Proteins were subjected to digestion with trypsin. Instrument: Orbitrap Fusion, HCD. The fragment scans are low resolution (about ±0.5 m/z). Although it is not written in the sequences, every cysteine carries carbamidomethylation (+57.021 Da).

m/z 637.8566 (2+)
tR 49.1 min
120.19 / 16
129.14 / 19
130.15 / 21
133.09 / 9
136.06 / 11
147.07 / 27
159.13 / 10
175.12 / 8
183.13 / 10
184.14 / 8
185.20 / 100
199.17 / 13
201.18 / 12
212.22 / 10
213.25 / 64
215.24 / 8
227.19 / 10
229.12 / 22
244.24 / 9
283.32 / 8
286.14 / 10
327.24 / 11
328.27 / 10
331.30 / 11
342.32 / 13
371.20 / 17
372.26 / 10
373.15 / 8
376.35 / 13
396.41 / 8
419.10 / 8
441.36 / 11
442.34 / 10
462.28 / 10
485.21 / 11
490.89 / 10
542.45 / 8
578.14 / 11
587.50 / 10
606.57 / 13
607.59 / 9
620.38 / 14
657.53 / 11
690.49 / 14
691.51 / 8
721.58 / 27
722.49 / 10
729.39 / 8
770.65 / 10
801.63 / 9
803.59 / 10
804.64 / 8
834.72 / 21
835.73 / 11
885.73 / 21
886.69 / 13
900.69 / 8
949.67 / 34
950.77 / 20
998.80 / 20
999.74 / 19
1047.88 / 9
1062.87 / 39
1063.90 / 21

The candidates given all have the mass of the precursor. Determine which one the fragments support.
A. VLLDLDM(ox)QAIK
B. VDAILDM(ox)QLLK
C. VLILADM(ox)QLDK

Best fit: A

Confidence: 99%
Peak annotations: 185.20 [a2] | 213.25 [b2] | 1062.87 [y9] | 949.67 [y8] | 721.58 [y6] | 1063.90 [y9 iso1] | 834.72 [y7] | 950.77 [y8 iso1] | 606.57 [y5] | 331.30 [y3] | 835.73 [y7 iso1] | 441.36 [b4] | 722.49 [y6 iso1]